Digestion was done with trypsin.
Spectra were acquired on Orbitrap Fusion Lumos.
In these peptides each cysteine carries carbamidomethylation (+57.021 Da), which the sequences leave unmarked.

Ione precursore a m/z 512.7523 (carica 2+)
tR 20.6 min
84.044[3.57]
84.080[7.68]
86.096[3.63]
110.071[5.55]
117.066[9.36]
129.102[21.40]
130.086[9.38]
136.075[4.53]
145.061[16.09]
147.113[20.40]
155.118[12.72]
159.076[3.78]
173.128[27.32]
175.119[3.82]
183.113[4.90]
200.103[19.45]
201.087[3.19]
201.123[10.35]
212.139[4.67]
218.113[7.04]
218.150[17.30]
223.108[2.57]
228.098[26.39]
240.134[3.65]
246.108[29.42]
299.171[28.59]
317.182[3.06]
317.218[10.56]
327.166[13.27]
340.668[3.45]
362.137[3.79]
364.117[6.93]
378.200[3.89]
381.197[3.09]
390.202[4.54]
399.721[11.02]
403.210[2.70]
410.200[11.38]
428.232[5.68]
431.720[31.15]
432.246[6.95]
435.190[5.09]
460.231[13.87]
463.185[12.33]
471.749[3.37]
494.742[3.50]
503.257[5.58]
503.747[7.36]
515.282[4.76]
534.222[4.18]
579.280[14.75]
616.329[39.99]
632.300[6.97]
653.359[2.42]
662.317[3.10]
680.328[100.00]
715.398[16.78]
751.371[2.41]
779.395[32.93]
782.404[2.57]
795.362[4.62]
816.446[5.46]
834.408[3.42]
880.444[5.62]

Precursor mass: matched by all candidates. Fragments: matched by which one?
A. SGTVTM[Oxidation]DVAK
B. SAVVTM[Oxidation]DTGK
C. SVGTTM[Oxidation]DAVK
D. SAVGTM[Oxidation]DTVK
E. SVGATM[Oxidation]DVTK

The answer is A. Matched b and y ion counts: 12 for A, 2 for B, 6 for C, 2 for D and 1 for E.

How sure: almost certain, 99%
Ion assignments:
147.113: y1+ +K
218.150: y2+ +A
317.218: y3+ +V
432.246: y4+ +D
579.280: y5+ +M[Oxidation]
680.328: y6+ +T
340.668: y6++
779.395: y7+ +V
390.202: y7++
880.444: y8+ +T
145.061: b2+ +SG
246.108: b3+ +T
129.102: y1-H2O+
130.086: y1-NH3+
201.123: y2-NH3+
515.282: y5-CH4SO+
616.329: y6-CH4SO+
662.317: y6-H2O+
715.398: y7-CH4SO+
381.197: y7-H2O++
816.446: y8-CH4SO+
431.720: y8-H2O++
460.231: y9-H2O++
228.098: b3-H2O+
327.166: b4-H2O+
117.066: a2+
218.113: a3+
503.747: precursor-H2O++
159.076: internal GT
362.137: internal M[Oxidation]DV
364.117: internal TM[Oxidation]D
463.185: internal VTM[Oxidation]D
84.080: Imm-K-NH3